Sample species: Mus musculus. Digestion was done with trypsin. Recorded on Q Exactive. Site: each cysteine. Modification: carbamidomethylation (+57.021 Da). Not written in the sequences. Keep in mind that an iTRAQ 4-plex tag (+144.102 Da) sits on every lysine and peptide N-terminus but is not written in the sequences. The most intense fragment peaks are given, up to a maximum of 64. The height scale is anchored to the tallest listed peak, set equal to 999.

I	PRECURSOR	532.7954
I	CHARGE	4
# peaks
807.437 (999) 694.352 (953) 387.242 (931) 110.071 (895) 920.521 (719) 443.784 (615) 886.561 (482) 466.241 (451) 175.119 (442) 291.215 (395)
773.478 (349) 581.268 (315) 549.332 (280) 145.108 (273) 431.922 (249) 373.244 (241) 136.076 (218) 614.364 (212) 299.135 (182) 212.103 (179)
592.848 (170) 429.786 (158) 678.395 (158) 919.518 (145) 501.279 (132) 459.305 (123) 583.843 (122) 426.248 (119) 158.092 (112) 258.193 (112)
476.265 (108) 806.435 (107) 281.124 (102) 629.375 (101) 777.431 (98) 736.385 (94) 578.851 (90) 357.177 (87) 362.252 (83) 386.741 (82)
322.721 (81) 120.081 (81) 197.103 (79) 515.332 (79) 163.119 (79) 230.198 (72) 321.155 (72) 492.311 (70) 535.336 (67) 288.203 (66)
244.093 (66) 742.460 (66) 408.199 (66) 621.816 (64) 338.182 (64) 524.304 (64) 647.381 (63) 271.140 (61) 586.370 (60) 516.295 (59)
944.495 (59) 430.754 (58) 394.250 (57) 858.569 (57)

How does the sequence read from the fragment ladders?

In neutral form, the 4+ precursor at m/z 532.7954 has a mass of 2127.152 Da.

Reading from the C-terminal end, the y series starts at water plus a proton (19.018):
y1 175.119: +156.101 = R
y2 338.182: +163.063 = Y
y3 466.241: +128.059 = Q
y4 581.268: +115.027 = D
y5 694.352: +113.084 = L/I
y6 807.437: +113.085 = L/I
y7 944.495: +137.058 = H
Step from the last y ion to MH+: 1183.66 = residues left unassigned

b ions read from the N-terminal end; the starting point is a proton (1.007):
b1 258.193: +257.186 = L/I with the terminal +144.10
b(n) 773.478: +515.285 = residues left unassigned
b(n) 886.561: +113.083 = L/I

Across the two ladders, b 886.561 to the complement of y 944.495: 298.11 = residues left unassigned

Result: L(515.285 Da)L(298.11 Da)HLLDQYR, incomplete where a mass is shown. Any L could be I.

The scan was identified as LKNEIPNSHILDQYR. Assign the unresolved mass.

- K[+144.1021]NE: calculated 515.283, observed 515.285
- PNS: calculated 298.128, observed 298.11
The peptide's calculated mass is 2127.168 Da.

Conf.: 0.90
Assigned peaks: 807.437 y6, 694.352 y5, 387.242 b4^2+, 110.071 immonium H, 443.784 b5^2+, 886.561 b5, 466.241 y3, 175.119 y1, 773.478 b4, 581.268 y4, 549.332 b7^2+, 145.108 cleaved tag, 136.076 immonium Y, 299.135 internal-PNS, 212.103 internal-PN, 592.848 b8^2+, 583.843 b8-18^2+, 158.092 y1-17, 258.193 b1, 281.124 internal-PNS-18, 629.375 internal-KNEI, 357.177 internal-NEI, 322.721 b3^2+, 230.198 a1, 321.155 y2-17, 492.311 b6^2+, 244.093 internal-NE, 621.816 y10^2+, 338.182 y2, 944.495 y7, 858.569 a5